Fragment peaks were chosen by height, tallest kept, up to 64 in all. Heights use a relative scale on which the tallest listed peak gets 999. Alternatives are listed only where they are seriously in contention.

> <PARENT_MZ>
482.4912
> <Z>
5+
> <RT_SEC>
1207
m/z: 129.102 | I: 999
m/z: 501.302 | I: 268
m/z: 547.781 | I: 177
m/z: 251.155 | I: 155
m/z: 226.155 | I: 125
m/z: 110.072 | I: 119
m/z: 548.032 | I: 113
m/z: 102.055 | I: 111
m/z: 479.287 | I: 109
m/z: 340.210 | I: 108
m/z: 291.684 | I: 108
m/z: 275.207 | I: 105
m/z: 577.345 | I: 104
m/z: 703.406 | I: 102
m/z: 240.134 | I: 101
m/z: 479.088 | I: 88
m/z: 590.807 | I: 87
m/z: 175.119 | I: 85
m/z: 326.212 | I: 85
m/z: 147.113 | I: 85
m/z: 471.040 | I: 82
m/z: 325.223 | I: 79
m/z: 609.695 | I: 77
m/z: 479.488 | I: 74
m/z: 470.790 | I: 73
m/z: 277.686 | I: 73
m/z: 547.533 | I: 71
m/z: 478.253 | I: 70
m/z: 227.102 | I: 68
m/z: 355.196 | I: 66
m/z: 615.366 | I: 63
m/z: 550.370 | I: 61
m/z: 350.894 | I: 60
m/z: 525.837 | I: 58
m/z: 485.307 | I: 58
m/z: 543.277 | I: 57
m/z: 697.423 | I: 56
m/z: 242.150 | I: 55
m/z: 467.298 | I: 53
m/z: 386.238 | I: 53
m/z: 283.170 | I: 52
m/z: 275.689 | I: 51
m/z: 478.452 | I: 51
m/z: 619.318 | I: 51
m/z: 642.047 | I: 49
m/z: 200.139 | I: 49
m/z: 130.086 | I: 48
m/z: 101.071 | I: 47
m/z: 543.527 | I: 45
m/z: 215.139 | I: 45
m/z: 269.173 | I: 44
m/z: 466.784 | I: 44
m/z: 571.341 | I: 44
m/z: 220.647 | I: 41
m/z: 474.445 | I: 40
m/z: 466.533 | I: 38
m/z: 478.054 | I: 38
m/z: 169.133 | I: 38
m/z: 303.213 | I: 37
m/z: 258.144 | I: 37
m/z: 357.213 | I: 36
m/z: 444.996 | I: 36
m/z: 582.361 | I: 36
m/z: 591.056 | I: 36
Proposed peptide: KEKVPPPKVPEEPKKPVPEKK - confident
PTMs: none
Theoretical neutral mass: 2407.4203 Da
Precursor mass error: -0.3 ppm
Explained intensity: 64%
Bond coverage: 12 of 20
Taxon: Homo sapiens
Fragment annotation: 129.102 (y1-H2O); 501.302 (y4); 251.155 (y4²⁺); 102.055 (imm E); 479.287 (precursor-NH3⁵⁺ M+1); 340.210 (b6²⁺); 291.684 (b5²⁺); 275.207 (y2); 577.345 (y15³⁺); 703.406 (y12²⁺); 240.134 (b2-H2O); 479.088 (precursor-NH3⁵⁺); 147.113 (y1); 325.223 (internal KVP); 609.695 (y16³⁺); 479.488 (precursor-NH3⁵⁺ M+2); 355.196 (internal EPK); 615.366 (b11²⁺); 550.370 (internal PKKPV); 350.894 (y9³⁺); 525.837 (y9²⁺); 485.307 (b4); 697.423 (y6); 242.150 (y4-H2O²⁺); 467.298 (b4-H2O); 386.238 (b3); 283.170 (b5-NH3²⁺); 642.047 (y17³⁺); 130.086 (y1-NH3); 571.341 (b15³⁺); 258.144 (b2); 357.213 (internal EKV); 582.361 (b5)

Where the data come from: The sample comes from Homo sapiens. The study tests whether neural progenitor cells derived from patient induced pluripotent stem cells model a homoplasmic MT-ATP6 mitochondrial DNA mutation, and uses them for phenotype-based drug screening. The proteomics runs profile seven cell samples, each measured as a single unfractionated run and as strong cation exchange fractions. enzyme=trypsin. Fragmented by HCD.